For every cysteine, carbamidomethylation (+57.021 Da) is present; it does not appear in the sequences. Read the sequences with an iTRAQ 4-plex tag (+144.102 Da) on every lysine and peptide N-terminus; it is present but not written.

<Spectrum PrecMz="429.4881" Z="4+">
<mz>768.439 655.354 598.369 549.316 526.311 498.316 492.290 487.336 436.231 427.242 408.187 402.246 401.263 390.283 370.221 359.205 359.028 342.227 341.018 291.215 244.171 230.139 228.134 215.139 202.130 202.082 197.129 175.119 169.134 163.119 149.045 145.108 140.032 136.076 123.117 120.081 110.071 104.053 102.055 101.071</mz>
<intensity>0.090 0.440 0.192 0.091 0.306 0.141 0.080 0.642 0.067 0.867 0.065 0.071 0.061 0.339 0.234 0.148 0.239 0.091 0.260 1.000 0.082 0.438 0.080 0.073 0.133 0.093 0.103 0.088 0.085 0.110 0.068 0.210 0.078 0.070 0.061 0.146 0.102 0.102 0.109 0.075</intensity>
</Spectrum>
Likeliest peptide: GPAGVELNSMQPVK
Assignment confidence: 0.99
Lower-ranked matches: -
Mods: only the fixed ones | Calculated monoisotopic mass: 1713.9327 Da | Explained intensity: 70% | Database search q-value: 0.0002 | Taxon: Mus musculus | Stretches of unproven order: P2-A3, N8-Q11
Peak identities: immonium Q (101.07), immonium E (102.06), immonium M (104.05), cleaved tag (145.11), int PV-CO (169.13), int PV (197.13), int NS (202.08), b1+ (202.13), int LN (228.13), y3++ (244.17), y1+ (291.22), a3+ (342.23), b3+ (370.22), y2+ (390.28), b4+ (427.24), y3+ (487.34), a5+ (498.32), b5+ (526.31), y4-NH3+ (598.37), b6+ (655.35), b7+ (768.44)

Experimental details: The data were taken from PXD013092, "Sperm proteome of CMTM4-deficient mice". Sample organism: Mus musculus. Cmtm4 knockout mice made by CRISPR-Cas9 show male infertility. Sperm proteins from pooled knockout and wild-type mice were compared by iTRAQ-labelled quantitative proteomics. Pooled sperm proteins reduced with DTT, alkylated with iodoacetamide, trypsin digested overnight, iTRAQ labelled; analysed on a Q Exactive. Sample conditions: material: sperm; itraq mix: Cmtm4 knockout and wild type. Protease: trypsin. Data were collected on Q Exactive.